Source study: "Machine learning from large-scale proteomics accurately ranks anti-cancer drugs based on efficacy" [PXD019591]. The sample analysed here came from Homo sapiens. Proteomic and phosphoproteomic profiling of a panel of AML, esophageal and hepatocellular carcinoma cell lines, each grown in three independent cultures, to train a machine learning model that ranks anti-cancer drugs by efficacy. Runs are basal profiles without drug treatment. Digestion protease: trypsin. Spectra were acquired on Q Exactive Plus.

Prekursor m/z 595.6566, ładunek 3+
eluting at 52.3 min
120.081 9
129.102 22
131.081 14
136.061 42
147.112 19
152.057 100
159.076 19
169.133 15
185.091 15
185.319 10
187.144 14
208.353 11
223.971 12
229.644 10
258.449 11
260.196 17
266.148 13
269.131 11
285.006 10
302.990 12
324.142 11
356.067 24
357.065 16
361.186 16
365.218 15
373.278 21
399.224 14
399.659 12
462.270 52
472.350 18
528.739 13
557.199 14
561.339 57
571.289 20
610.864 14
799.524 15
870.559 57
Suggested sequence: GTM[+15.9949]TTGHNVADLVVILK
Reliability: 0.99
Calculated monoisotopic mass: 1783.9502 Da | Error: -1.3 ppm | Matched intensity: 33% | Bond coverage: 8 of 16 | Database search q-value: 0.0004 | Protein: Interleukin enhancer-binding factor 2 (ILF2, Q12905) | Protein positions: 111-127 | Organism: Homo sapiens | Order not shown by the fragments: G1-T2, M3-G6, H7-V9, D11-V13
Assignments: 147.11 y_1, 260.20 y_2, 373.28 y_3, 187.14 y_3²⁺, 472.35 y_4, 799.52 y_7, 870.56 y_8, 610.86 y_11²⁺, 159.08 b_2, 129.10 y_1-H2O, 399.66 b_8-H2O²⁺, 131.08 a_2, 399.22 internal VADL